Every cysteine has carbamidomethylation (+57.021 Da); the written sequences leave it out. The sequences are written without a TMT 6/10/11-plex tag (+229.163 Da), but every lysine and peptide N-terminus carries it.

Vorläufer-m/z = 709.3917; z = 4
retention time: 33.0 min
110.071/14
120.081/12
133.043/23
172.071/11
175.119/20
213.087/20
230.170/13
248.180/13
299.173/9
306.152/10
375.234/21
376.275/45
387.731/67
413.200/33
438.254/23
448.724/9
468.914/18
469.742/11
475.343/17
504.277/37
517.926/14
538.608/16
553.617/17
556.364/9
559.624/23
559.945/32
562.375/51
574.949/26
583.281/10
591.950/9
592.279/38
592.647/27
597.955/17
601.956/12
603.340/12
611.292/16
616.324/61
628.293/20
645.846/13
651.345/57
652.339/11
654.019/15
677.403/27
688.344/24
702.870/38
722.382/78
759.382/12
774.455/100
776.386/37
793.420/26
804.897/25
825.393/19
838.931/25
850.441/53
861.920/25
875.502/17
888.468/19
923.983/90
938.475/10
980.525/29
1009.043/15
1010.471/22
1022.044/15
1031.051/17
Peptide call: SGAQDAHEAIRPVDVAITPDSVK
P(correct): 0.99
Formula: C117[13C]8H206N32[15N]2O40 | Monoisotopic mass: 2833.5340 Da | Backbone bonds with an ion: 12 of 22 | From protein: DNA topoisomerase 1 (topA, A0ABX6NIU0) | Species: Oceanidesulfovibrio marinus | Measured neutral mass: 2833.538 Da | Residues whose order the peaks leave open: S1-D5, E8-D14
Peak assignments: 376.275 is y1, 475.343 is y2, 562.375 is y3, 677.403 is y4, 774.455 is y5, 387.731 is y5 2+, 875.502 is y6, 438.254 is y6 2+, 688.344 is b5, 759.382 is b6, 448.724 is b7 2+, 838.931 is b14 2+, 559.624 is b14 3+, 888.468 is b15 2+, 592.647 is b15 3+, 923.983 is b16 2+, 616.324 is b16 3+, 980.525 is b17 2+, 654.019 is b17 3+, 1031.051 is b18 2+, 1022.044 is b18-H2O 2+, 213.087 is int PD, 110.071 is imm H, 230.170 is intact tag

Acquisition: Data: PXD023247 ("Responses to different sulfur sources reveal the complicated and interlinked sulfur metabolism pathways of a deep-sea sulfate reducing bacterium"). The sample is from Oceanidesulfovibrio marinus. Sample conditions: run type: fraction series; strain: CS1; material: cells. For digestion, trypsin was used. Setup: Q Exactive Plus, HCD.